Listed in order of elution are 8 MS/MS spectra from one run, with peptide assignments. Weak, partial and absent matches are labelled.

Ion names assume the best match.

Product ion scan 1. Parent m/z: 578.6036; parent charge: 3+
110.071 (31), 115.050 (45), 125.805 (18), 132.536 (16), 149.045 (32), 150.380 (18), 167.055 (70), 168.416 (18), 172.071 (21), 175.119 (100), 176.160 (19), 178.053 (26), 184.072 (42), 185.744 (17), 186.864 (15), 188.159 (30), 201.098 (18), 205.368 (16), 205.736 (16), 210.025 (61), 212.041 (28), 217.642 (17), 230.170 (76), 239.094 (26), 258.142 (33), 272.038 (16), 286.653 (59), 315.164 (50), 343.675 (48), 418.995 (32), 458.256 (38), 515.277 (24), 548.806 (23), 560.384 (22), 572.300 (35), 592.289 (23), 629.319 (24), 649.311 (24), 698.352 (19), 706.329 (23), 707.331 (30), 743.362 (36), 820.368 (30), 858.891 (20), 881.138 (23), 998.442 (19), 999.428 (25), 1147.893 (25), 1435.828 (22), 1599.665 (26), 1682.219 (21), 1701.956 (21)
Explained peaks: y1 at 175.119; cleaved tag at 230.170; b2 at 458.256; b3 at 572.300; b4 at 629.319
Candidates, best first:
1. (+229.16)-MPNGMY(+79.97)DGSALIR: 0.25
2. (+229.16)-MPNGMYDGS(+79.97)ALIR: 0.15

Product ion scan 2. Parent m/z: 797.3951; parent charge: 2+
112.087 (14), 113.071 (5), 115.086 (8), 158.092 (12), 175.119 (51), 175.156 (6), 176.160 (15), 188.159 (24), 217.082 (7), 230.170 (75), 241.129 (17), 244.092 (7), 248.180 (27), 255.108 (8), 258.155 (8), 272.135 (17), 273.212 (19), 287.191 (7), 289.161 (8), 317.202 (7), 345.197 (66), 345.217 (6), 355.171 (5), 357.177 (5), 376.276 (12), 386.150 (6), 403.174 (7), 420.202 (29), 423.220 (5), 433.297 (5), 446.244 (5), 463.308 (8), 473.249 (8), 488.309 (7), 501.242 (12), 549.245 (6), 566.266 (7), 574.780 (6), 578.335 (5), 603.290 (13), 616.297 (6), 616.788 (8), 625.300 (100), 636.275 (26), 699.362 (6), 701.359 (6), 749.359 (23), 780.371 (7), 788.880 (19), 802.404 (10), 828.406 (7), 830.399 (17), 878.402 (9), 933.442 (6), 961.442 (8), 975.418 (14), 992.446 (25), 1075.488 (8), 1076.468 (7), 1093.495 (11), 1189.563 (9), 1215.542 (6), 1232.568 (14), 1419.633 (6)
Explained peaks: immonium R-NH3 at 112.087; y1-NH3 at 158.092; y1 at 175.119; ES internal at 217.082; cleaved tag at 230.170; QD internal at 244.092; RT internal at 258.155; y2-NH3 at 272.135; y2 at 289.161; a1 at 317.202; b1 at 345.197; b5²⁺ at 423.220; RTQD internal at 501.242; y10-H2O²⁺ at 616.297; y10-NH3²⁺ at 616.788; y10²⁺ at 625.300; y6 at 749.359; parent-NH3²⁺ at 788.880; b5-NH3 at 828.406; y8-NH3 at 975.418; y8 at 992.446; y9-H2O at 1075.488; y9-NH3 at 1076.468; y9 at 1093.495; y10-NH3 at 1232.568
Candidates, best first:
1. (+229.16)-DRTQDFPESNR: 0.90
Calculated mass: 1592.7746 Da
Precursor mass error: +0.7 ppm
Share of listed intensity explained: 57%

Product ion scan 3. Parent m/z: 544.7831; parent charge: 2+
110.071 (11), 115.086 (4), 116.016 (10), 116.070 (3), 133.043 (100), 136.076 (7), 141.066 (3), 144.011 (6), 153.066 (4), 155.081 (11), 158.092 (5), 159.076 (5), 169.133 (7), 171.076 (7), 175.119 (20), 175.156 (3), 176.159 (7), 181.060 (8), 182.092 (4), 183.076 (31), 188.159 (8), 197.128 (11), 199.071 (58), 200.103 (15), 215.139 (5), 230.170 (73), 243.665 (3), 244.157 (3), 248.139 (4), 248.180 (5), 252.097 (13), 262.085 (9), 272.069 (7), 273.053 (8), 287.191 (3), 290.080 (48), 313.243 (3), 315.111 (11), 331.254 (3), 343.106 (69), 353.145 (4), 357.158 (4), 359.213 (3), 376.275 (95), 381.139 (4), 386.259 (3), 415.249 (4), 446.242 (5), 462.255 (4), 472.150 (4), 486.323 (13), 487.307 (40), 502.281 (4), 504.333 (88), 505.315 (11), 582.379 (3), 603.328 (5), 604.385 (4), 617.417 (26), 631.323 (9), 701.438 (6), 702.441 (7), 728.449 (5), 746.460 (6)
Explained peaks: none made
Candidates, best first: no peptide assigned

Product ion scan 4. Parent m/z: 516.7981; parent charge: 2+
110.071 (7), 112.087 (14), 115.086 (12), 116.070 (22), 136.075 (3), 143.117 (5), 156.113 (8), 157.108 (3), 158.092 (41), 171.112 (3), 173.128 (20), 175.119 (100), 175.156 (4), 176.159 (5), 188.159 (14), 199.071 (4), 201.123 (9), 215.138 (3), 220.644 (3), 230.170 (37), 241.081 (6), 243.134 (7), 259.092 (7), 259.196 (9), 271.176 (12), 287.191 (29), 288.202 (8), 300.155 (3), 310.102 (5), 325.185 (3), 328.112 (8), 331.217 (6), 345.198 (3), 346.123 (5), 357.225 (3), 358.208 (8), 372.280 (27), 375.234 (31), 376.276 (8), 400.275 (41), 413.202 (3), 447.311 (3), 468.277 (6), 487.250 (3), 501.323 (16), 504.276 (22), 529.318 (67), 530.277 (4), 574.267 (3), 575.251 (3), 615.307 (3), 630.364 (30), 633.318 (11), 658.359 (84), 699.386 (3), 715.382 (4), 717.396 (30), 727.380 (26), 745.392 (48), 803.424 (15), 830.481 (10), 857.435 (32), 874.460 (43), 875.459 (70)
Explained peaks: immonium R-NH3 at 112.087; y1-H2O at 157.108; y1-NH3 at 158.092; SL-CO internal at 173.128; y1 at 175.119; SL internal at 201.123; IE-CO internal at 215.138; cleaved tag at 230.170; EE-H2O internal at 241.081; IE internal at 243.134; EE internal at 259.092; a1 at 259.196; y2-NH3 at 271.176; b1 at 287.191; y2 at 288.202; EES-H2O internal at 328.112; EES internal at 346.123; y3-H2O at 357.225; y3-NH3 at 358.208; a2 at 372.280; y3 at 375.234; b2 at 400.275; y4-NH3 at 487.250; a3 at 501.323; y4 at 504.276; b3 at 529.318; y5-H2O at 615.307; a4 at 630.364; y5 at 633.318; b4 at 658.359; a5 at 717.396; b5-H2O at 727.380; b5 at 745.392
Candidates, best first:
1. (+229.16)-GIEESLR: 0.90
Calculated mass: 1031.5814 Da
Precursor mass error: +0.2 ppm
Share of listed intensity explained: 71%

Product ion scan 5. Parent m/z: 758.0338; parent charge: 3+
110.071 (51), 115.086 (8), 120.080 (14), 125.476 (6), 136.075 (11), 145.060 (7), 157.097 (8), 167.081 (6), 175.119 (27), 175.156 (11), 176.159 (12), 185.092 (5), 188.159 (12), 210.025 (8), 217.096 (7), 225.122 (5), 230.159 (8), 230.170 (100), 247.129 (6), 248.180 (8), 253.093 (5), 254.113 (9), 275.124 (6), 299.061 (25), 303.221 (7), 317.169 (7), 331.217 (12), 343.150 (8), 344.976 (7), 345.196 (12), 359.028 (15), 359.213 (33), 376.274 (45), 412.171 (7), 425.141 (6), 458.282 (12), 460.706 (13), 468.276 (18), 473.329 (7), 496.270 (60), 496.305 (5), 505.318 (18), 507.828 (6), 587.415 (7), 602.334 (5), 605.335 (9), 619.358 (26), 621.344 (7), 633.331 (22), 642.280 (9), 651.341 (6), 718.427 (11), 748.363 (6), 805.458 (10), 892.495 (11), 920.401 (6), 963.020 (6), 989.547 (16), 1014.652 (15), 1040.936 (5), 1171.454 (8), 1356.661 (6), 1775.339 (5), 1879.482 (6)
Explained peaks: none made
Candidates, best first: unassigned

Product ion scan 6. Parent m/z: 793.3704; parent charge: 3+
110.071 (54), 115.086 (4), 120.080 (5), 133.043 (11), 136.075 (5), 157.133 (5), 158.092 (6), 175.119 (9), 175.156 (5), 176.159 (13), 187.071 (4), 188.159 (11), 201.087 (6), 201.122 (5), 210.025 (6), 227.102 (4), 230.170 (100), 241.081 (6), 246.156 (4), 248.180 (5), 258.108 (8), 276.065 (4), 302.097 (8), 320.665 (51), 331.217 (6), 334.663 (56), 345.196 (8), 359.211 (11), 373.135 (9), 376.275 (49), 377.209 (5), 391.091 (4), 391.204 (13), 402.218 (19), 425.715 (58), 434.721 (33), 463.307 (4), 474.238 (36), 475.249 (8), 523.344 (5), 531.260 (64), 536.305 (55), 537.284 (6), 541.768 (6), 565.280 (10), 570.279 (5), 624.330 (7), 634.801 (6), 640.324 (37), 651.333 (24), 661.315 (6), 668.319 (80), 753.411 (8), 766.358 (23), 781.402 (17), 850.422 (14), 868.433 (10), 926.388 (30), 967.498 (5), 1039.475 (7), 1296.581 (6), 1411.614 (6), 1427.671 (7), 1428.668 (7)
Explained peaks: none made
Candidates, best first: none found

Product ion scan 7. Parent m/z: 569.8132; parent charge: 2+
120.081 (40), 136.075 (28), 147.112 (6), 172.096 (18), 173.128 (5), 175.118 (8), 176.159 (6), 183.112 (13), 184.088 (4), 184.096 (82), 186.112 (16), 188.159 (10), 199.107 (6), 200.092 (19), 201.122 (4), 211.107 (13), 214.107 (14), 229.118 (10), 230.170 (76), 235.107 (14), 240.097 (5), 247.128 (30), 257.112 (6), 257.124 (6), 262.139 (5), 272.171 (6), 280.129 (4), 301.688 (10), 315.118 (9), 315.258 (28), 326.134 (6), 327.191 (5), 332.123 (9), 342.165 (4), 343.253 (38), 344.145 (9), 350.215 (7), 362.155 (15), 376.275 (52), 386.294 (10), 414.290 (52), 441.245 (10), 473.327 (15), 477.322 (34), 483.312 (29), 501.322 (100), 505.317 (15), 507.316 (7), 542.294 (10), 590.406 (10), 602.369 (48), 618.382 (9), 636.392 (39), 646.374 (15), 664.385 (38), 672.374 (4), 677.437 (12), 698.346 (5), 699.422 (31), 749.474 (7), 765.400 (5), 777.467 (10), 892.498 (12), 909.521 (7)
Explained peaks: none made
Candidates, best first: unidentified

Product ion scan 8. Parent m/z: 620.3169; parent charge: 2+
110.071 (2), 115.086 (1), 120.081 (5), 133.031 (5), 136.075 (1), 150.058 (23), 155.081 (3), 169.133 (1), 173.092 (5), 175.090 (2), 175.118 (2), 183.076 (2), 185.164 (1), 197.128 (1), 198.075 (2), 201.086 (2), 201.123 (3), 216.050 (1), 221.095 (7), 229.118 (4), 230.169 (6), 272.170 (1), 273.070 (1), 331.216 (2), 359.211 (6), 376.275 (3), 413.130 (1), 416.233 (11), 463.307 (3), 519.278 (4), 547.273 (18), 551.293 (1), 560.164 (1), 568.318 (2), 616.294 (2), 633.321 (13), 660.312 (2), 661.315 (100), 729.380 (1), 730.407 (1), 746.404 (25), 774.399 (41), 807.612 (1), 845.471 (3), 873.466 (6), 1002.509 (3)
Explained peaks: none made
Candidates, best first: unassigned

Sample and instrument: The sample derives from Homo sapiens. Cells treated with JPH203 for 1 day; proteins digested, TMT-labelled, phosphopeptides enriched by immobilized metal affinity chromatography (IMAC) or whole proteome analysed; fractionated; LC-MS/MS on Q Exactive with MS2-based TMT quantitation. Experimental condition: strain: KKU-213; material: biliary tract cancer cells; extract: whole proteome. The peptides result from digestion with trypsin. The spectra were recorded on Q Exactive.